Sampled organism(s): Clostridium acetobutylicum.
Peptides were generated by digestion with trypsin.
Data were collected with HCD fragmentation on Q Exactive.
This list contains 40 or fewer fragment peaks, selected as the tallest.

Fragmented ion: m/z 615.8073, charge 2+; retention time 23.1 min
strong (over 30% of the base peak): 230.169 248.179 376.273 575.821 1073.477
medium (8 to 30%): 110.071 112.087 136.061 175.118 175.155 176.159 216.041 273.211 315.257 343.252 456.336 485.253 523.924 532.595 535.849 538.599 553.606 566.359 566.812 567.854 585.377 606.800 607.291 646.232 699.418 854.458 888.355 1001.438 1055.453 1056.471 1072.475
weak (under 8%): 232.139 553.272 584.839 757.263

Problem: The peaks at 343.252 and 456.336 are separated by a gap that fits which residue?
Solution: Taking the difference yields 113.084, in agreement with leucine or isoleucine (L/I), residue mass 113.084.

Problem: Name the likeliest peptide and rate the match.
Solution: [TMT6plex]-LIENY[Phospho]NR - 0.99

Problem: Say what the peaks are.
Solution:
112.087: imm R-NH3
175.118: y1
216.041: imm Y(ph)
230.169: whole tag
315.257: a1
343.252: b1
456.336: b2
566.812: p-H3PO4++
585.377: b3
606.800: p-H2O++
607.291: p-NH3++
646.232: y4
699.418: b4
757.263: y5-H2O
888.355: y6

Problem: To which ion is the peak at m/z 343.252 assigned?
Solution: m/z 343.252, ion b1, the first residue (L), charge 1+.

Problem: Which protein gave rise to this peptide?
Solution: Protein-arginine kinase (mcsB, Q97EC3), residues 87 to 93.